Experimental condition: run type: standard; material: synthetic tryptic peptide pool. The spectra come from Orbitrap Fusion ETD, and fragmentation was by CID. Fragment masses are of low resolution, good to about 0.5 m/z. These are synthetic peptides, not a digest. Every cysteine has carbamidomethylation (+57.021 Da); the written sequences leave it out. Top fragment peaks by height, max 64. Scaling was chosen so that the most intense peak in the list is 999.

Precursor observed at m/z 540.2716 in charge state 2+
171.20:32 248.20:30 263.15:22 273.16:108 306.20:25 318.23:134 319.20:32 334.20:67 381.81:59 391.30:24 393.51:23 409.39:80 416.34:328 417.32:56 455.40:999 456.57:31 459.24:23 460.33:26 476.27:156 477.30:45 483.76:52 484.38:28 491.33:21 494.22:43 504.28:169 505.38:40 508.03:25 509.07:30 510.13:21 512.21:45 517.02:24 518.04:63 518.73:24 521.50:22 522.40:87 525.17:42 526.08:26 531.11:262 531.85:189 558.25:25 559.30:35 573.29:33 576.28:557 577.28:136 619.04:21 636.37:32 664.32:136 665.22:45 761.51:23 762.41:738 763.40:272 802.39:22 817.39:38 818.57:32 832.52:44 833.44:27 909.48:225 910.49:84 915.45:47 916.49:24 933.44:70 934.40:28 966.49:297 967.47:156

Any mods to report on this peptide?
Negative.

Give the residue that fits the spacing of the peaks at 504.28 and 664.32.
Here the gap is 160.04, a match for cysteine (C) with carbamidomethylation with its residue mass of 160.03.

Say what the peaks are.
b2 = 171.20, y2 = 248.20, b3 = 318.23, y3 = 319.20, y4 = 416.34, y4 isotope = 417.32, y7(2+) = 455.40, a4 = 476.27, y8(2+) = 483.76, b4 = 504.28, b4 isotope = 505.38, precursor-H2O(2+) = 531.11, y5-H2O = 558.25, y5-NH3 = 559.30, y5 = 576.28, y5 isotope = 577.28, a5 = 636.37, b5 = 664.32, b5 isotope = 665.22, b6 = 761.51, y6 = 762.41, y6 isotope = 763.40, b7 = 832.52, b7 isotope = 833.44, y7 = 909.48, y7 isotope = 910.49, b8-H2O = 915.45, b8-H2O isotope = 916.49, b8 = 933.44, b8 isotope = 934.40, y8 = 966.49, y8 isotope = 967.47

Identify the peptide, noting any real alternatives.
1) IGFWCPATK | 0.99